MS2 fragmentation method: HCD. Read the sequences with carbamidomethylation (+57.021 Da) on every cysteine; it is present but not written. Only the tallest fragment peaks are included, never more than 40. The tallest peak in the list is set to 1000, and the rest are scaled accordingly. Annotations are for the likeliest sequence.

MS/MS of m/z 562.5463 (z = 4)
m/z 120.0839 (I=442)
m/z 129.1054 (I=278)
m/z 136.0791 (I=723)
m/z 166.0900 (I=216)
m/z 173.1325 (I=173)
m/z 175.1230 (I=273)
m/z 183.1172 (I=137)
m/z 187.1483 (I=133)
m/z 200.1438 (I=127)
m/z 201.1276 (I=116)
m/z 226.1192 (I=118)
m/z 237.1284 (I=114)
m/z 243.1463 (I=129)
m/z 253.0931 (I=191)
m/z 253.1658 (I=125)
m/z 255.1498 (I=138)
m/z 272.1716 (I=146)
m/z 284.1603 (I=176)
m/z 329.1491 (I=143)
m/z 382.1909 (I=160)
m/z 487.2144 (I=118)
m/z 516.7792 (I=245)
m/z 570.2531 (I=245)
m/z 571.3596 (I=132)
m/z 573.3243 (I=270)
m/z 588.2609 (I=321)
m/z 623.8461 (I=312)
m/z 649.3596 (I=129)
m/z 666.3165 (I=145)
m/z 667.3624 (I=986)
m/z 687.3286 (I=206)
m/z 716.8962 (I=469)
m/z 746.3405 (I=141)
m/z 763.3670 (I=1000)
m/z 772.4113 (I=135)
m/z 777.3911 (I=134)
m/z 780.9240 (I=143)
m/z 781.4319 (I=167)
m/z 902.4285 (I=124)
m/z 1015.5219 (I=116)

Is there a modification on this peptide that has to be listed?
Nope.

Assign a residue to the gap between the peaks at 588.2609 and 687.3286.
The spacing of 99.0677 matches valine (V), whose residue mass is 99.0684.

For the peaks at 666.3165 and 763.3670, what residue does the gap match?
The spacing of 97.0505 matches proline (P), whose residue mass is 97.0528.

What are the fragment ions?
272.17 [y(2)]; 666.32 [y(5)]; 763.37 [y(6)]; 382.19 [y(6)++]; 516.78 [y(8)++]; 573.32 [y(9)++]; 623.85 [y(10)++]; 667.36 [y(11)++]; 716.90 [y(12)++]; 780.92 [y(13)++]; 243.15 [b(2)]; 487.21 [b(4)]; 588.26 [b(5)]; 687.33 [b(6)]; 746.34 [y(6)-NH3]; 1015.52 [y(8)-NH3]; 772.41 [y(13)-NH3++]; 226.12 [b(2)-NH3]; 570.25 [b(5)-H2O]; 781.43 [y(13)++ 13C]

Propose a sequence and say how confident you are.
NKEDTVQVSTLLRPPHCPR
Probability correct: 99%